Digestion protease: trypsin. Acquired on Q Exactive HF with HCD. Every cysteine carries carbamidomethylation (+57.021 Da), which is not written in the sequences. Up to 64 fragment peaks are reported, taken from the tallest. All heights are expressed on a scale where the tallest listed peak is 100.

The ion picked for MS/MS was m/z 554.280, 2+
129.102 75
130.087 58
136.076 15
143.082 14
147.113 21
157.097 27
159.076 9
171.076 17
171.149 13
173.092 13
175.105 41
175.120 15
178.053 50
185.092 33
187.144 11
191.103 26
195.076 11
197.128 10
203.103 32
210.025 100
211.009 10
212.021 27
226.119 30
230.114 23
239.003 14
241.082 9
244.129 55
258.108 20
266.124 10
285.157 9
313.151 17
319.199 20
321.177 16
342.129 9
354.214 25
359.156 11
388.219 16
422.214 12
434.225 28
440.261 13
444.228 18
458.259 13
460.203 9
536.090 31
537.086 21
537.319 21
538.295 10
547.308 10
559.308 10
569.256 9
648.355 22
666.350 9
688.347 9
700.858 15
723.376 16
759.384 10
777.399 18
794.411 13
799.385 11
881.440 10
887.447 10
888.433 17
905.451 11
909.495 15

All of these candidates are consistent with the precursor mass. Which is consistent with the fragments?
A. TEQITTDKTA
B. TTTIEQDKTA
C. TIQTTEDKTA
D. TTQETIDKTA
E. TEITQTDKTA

D
A count of matched b and y ions gives 4 for A, 5 for B, 3 for C, 9 for D and 3 for E.

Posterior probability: 99%
Ion assignments: 175.105 a2, 185.092 b2-H2O, 203.103 b2, 434.225 y4, 191.103 y2, 648.355 y6, 319.199 y3, 777.399 y7, 444.228 y8-H2O++, 888.433 y8-NH3, 313.151 b3-H2O, 173.092 y2-H2O, 458.259 int. TIDK, 905.451 y8, 359.156 int. TQE, 547.308 y5, 887.447 y8-H2O, 759.384 y7-H2O, 460.203 b4